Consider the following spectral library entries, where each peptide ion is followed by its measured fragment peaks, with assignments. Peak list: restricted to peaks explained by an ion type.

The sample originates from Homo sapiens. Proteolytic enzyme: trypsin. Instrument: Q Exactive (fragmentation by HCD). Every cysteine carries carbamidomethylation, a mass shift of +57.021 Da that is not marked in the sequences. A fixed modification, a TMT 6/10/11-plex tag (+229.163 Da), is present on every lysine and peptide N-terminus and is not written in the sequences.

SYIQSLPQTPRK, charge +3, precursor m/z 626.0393
136.076 -> 11 <imm. Y>
226.119 -> 7 <internal PQ>
230.170 -> 100 <intact tag>
317.202 -> 13 <b1>
376.276 -> 28 <y1>
452.272 -> 6 <a2>
478.297 -> 10 <y6^2+>
480.265 -> 19 <b2>
565.354 -> 6 <a3>
593.350 -> 18 <b3>
612.404 -> 19 <y3-17>
642.386 -> 8 <y9^2+>
698.928 -> 6 <y10^2+>
713.452 -> 6 <y4-17>
721.409 -> 14 <b4>
780.453 -> 6 <y11^2+>
790.430 -> 13 <b5-18>
808.440 -> 22 <b5>
921.526 -> 10 <b6>
938.563 -> 11 <y6-17>
955.589 -> 24 <y6>
1155.706 -> 8 <y8>
1283.765 -> 7 <y9>
Assignment confidence: 0.99